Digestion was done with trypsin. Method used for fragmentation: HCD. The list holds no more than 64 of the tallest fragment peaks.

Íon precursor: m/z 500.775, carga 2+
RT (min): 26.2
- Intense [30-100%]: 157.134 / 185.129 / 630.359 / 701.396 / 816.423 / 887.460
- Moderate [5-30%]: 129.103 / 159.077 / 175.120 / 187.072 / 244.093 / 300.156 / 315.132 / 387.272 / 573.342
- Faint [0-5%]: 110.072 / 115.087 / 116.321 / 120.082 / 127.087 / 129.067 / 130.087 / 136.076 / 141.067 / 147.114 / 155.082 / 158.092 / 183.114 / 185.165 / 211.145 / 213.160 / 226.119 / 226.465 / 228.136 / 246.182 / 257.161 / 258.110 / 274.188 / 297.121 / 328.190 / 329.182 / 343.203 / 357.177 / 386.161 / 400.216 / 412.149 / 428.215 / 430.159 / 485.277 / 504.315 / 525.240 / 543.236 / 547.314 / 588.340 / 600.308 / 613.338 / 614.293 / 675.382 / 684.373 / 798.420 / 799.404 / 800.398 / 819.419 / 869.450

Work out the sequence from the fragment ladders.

The 2+ precursor at m/z 500.775 corresponds to a neutral mass of 999.535 Da.

In the y series, reading runs from the C-terminus and begins at water plus a proton (19.018):
y1 175.120: +156.102 = R
y2 274.188: +99.068 = V
y3 387.272: +113.084 = L/I
y ion 573.342: +186.070 = a gap that fits W, or A + D, or E + G (order open)
y ion 630.359: +57.017 = G
y ion 701.396: +71.037 = A
y ion 816.423: +115.027 = D
y ion 887.460: +71.037 = A
MH+ exceeds the last y ion by 113.08, corresponding to L/I

Here is the b series, read from the N-terminus and starting from a proton (1.007):
b2 185.129: +184.122 = a gap that fits A + L/I (order open)
b3 300.156: +115.027 = D
b ion 428.215: +128.059 = a gap that fits Q, or A + G (order open)

These singly charged ions give only part of the sequence: LADAG<gap 186.070>LVR. L = Leu or Ile.

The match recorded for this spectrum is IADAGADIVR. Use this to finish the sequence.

- AD: calculated 186.064, observed 186.070
Total: 999.535 Da calculated, 999.535 Da from the precursor.

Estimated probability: 0.99
Fragment ions:
816.423  y(8)
157.134  a(2)
887.460  y(9)
701.396  y(7)
630.359  y(6)
185.129  b(2)
300.156  b(3)
387.272  y(3)
175.120  y(1)
159.077  internal AD-CO
187.072  internal AD
573.342  y(5)
315.132  internal ADAG
244.093  internal DAG
257.161  y(2)-NH3
799.404  y(8)-NH3
258.110  internal ADA
274.188  y(2)
185.165  internal IV-CO
213.160  internal IV
357.177  internal GADI
798.420  y(8)-H2O
869.450  y(9)-H2O
428.215  b(5)
328.190  internal DIV
613.338  y(6)-NH3
684.373  y(7)-NH3
485.277  y(4)-NH3
129.067  internal AG
158.092  y(1)-NH3